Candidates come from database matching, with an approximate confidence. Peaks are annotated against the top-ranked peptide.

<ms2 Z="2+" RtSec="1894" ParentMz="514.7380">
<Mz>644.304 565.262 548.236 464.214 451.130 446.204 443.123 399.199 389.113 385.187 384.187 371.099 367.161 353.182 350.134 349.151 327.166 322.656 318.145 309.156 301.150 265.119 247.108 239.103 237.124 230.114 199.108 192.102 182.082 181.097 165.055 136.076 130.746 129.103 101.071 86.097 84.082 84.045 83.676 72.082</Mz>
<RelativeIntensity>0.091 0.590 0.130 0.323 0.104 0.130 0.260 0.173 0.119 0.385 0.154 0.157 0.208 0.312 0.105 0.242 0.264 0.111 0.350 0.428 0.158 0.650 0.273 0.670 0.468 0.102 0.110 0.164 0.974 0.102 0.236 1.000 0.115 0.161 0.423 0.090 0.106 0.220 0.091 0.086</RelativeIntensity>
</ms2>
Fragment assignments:
- y1 +Y, 182.082
- y2 +G, 239.103
- y3 +Q, 367.161
- y5 +PT, 565.262
- b2 +YT, 265.119
- b4 +AQ, 464.214
- y3-H2O, 349.151
- y3-NH3, 350.134
- y5-NH3, 548.236
- b2-H2O, 247.108
- b3-H2O, 318.145
- b4-H2O, 446.204
- b6-H2O, 644.304
- a2, 237.124
- int PT-H2O, 181.097
- int PT, 199.108
- int TQ, 230.114
- int TAQ, 301.150
- int QPT-H2O, 309.156
- int QPT, 327.166
- int PTQG, 384.187
- immonium Q-NH3, 84.045
- immonium Q, 101.071
- immonium Y, 136.076
Match: YTAQPTQGY, 99%
Modifications: none
Molecular formula: C46H65N11O16
Mass error: +0.4 ppm
Intensity explained: 75%
Source protein: RNA-binding protein EWS (EWSR1, Q01844)
Species: Homo sapiens
Measured neutral mass: 1027.461 Da
Residues the ladder does not order: Y1-T2, A3-Q4, P5-T6

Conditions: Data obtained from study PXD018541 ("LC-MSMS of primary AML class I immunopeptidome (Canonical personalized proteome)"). In terms of species, the sample is from Homo sapiens. Sample conditions: material: leukemic blasts; clinical group: acute myeloid leukemia; extract: MHC class I peptides. The samples were not digested with a protease. Instrument: Q Exactive HF.